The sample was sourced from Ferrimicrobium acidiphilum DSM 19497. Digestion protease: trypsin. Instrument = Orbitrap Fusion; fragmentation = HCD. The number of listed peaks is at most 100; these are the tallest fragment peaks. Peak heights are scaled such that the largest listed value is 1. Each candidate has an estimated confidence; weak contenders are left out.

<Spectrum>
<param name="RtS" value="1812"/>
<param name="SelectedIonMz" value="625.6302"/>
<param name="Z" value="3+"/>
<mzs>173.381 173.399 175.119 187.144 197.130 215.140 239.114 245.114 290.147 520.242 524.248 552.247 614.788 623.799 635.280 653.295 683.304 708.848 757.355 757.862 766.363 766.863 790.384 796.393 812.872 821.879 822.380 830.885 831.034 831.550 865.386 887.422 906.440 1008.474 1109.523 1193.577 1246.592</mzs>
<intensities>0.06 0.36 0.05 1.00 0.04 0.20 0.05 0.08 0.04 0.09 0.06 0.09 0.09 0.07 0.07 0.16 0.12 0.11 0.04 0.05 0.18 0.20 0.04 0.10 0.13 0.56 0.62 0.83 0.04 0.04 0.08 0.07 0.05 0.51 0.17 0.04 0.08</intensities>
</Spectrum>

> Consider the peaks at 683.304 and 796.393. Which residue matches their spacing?
For a gap of 113.089, the match is leucine or isoleucine (L/I), with residue mass 113.084.

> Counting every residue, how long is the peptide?
The peptide has 16 residues.

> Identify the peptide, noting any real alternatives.
TIEDGIHTPDIYTEN[Deamidated]R 0.98

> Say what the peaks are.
{"187.144": "a2", "830.885": "y14++", "822.380": "y14-NH3++", "821.879": "y14-H2O++", "1008.474": "y8", "215.140": "b2", "766.363": "b7", "1109.523": "y9", "683.304": "y5", "708.848": "y12++", "796.393": "y6", "520.242": "y4", "614.788": "y10-H2O++", "1246.592": "y10", "887.422": "y15++", "623.799": "y10++", "239.114": "internal HT", "757.862": "y13-NH3++", "175.119": "y1", "290.147": "y2", "757.355": "y13-H2O++", "197.130": "b2-H2O"}